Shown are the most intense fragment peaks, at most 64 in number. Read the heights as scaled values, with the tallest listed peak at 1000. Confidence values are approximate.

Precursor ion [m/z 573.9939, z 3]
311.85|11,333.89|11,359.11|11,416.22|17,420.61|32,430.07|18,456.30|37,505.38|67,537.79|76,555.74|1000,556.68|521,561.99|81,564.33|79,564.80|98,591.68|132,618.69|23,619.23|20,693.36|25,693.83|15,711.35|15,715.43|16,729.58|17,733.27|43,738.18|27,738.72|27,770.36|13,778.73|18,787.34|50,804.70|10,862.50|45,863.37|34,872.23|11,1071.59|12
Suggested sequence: EKILNIFENYPIVK (0.99)
Molecular formula: C82H130N18O22
Calculated monoisotopic mass: 1718.9607 Da
Precursor error: -0.5 ppm
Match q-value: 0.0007
Order not shown by the fragments: E1-L4, N9-Y10, P11-I12, V13-K14
Ions assigned: {"456.30": "y4", "733.27": "y6 +NY", "862.50": "y7 +E", "505.38": "y8++ +F", "561.99": "y9++ +I", "618.69": "y10++ +N", "738.18": "b12++", "693.36": "b6-H2O", "420.61": "b7-H2O++"}

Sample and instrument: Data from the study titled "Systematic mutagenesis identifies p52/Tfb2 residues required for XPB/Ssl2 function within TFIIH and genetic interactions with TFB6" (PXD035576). Species: Saccharomyces cerevisiae. Recorded for this sample: material: Rad3-protein A immunoprecipitate (TFIIH) from whole-cell extract; medium: CSM minus leucine; extract: IgG pull-down, TEV elution, trypsin digest. Peptides were produced with trypsin as the protease. The mass spectrometer used for acquisition was Orbitrap Eclipse. Fragments were measured at unit resolution, so match them within 0.5 m/z.